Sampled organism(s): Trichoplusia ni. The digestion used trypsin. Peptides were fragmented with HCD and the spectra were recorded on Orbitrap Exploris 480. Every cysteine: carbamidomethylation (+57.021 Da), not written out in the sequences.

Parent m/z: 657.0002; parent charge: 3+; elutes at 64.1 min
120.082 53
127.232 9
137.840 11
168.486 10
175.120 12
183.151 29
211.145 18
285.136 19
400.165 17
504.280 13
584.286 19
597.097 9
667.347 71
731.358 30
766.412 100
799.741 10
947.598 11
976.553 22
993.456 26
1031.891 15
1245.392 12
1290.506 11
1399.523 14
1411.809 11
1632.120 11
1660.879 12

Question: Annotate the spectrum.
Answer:
* 120.082 = F immonium
* 175.120 = y1
* 183.151 = internal PI-28
* 211.145 = internal PI
* 285.136 = b2
* 400.165 = b3
* 504.280 = y4
* 584.286 = b5
* 667.347 = y5
* 731.358 = b6
* 766.412 = y6
* 976.553 = y8
* 993.456 = b8

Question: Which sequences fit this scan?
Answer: FHDLAFFDPIVYESLR (0.99)

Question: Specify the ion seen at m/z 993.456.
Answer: mz=993.456; ion=b8; description=the first 8 residues (FHDLAFFD), charge 1+

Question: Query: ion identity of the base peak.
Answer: The peak at m/z 766.412 belongs to y6, i.e. the last 6 residues (VYESLR), charge 1+.

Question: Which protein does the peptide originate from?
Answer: HECT-type E3 ubiquitin transferase (LOC113492745, A0A7E5VD20), residues 2680 to 2695.

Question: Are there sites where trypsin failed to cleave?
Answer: It has none.